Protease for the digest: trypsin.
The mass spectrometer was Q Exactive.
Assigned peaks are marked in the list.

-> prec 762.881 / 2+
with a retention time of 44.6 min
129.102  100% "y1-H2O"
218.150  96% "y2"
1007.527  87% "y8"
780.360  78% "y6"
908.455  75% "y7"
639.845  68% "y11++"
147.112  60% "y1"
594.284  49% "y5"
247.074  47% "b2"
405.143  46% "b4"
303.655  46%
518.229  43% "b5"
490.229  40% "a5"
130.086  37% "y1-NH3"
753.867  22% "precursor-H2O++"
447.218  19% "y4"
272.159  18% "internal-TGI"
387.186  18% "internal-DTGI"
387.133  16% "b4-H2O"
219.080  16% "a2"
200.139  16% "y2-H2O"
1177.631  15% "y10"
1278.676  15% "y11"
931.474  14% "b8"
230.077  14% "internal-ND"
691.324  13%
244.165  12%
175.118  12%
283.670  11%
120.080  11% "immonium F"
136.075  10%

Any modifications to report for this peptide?
No.

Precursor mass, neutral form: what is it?
Multiplying (m/z − 1.00728) by 2 gives a neutral mass of 1523.747 Da.

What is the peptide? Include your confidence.
1. MDTGIVKWFNDAK, probability 99%

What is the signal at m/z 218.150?
m/z 218.150 is identified as y2, representing the last 2 residues (AK), charge 1+.

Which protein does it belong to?
Cold shock-like protein CspA (C5615_20945, A0A095DW09, Burkholderia cepacia), residues 1 to 13 (other genes whose proteins hold it: 4).

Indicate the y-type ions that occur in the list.
y1, y2, y4, y5, y6, y7, y8, y10 and y11.

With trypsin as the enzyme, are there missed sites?
The count is 1, after K7.